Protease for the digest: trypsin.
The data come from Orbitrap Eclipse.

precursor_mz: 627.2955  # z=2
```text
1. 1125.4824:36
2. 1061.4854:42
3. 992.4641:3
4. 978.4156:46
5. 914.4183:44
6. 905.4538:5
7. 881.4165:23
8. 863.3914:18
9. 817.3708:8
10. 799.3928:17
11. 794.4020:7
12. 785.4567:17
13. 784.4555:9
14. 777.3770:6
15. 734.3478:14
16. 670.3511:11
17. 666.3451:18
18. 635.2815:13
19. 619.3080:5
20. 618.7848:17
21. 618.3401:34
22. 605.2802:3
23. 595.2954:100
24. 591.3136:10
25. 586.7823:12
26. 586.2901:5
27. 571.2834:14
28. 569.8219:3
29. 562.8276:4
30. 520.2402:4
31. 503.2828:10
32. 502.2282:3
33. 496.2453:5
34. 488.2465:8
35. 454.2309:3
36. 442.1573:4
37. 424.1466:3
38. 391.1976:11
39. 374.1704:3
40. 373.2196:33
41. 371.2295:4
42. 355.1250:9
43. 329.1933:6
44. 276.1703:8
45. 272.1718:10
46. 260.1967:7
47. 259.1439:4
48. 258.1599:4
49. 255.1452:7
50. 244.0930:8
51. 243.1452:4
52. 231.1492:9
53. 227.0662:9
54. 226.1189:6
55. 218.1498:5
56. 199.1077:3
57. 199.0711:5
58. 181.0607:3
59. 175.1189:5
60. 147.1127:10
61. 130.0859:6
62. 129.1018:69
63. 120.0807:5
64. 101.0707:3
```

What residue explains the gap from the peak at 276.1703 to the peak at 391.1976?
Gap of 115.0273 observed, consistent with residue mass 115.0269 for aspartate (D).

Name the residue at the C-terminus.
R, that is, arginine.

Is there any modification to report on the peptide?
Yes, namely oxidation on M6.

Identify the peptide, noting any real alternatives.
KFDEVM[+15.9949]DTPR (confidence 99%)

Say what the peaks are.
175.1189 = y1 +R, 272.1718 = y2 +P, 373.2196 = y3 +T, 488.2465 = y4 +D, 635.2815 = y5 +M[+15.9949], 734.3478 = y6 +V, 863.3914 = y7 +E, 978.4156 = y8 +D, 1125.4824 = y9 +F, 276.1703 = b2 +KF, 391.1976 = b3 +D, 520.2402 = b4 +E, 619.3080 = b5 +V, 255.1452 = y2-NH3, 571.2834 = y5-CH4SO, 670.3511 = y6-CH4SO, 799.3928 = y7-CH4SO, 914.4183 = y8-CH4SO, 1061.4854 = y9-CH4SO, 258.1599 = b2-H2O, 259.1439 = b2-NH3, 374.1704 = b3-NH3, 502.2282 = b4-H2O, 817.3708 = b7-CH4SO, 591.3136 = a5, 595.2954 = prec-CH4SO^2, 618.7848 = prec-NH3^2, 120.0807 = immonium F

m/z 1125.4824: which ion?
m/z 1125.4824 is labelled y9, which refers to the last 9 residues (FDEVMDTPR), charge 1+.

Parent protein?
Acetyl-coenzyme A carboxylase carboxyl transferase subunit alpha, chloroplastic (ACCA, Q41008, Pisum sativum), residues 698 to 707 (not unique: other genes encoding it, 1).

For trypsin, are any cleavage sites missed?
1 skipped, after K1.